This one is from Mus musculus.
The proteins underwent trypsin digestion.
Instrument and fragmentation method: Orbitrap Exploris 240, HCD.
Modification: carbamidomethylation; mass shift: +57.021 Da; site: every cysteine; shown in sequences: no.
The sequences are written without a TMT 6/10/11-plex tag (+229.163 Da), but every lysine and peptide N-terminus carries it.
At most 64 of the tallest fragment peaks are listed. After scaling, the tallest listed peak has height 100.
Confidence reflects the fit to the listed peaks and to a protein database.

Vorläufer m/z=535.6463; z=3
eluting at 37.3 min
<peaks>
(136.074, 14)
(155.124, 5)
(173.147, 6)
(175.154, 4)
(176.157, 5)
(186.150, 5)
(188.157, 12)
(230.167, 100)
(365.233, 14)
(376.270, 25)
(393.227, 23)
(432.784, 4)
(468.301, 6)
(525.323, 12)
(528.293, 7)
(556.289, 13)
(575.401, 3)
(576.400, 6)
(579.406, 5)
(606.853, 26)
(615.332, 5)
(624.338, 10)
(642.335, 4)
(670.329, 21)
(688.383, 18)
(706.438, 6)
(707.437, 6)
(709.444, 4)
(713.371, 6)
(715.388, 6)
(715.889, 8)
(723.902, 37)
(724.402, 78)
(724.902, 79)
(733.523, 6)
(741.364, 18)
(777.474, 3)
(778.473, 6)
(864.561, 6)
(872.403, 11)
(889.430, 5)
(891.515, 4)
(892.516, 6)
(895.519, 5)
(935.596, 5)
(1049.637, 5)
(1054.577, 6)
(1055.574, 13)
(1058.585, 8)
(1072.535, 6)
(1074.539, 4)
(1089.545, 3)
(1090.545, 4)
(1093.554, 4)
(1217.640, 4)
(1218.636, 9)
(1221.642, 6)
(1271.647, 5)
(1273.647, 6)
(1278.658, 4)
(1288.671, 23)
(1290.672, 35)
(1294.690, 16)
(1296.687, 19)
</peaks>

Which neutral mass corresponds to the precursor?
Result 1603.917 Da; calc: (m/z − 1.00728) × 3.

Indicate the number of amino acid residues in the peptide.
Its length is 7 residues.

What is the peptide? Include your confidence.
YYNAMKK (0.99)

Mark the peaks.
mz,ion
136.074,imm(Y)
230.167,cleaved tag
365.233,a1
376.270,y1
393.227,b1
432.784,y3(2+)
468.301,y4(2+)
525.323,y5(2+)
528.293,a2
556.289,b2
606.853,y6(2+)
615.332,b6(2+)
642.335,a3
670.329,b3
713.371,a4
733.523,y2
741.364,b4
864.561,y3
872.403,b5
935.596,y4
1049.637,y5

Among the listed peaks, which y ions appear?
y1, y2, y3, y4, y5 and y6.

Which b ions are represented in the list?
b1, b2, b3, b4, b5 and b6.

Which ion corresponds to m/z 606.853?
The peak at m/z 606.853 is assigned to y6(2+), which represents the last 6 residues (YNAMKK), charge 2+.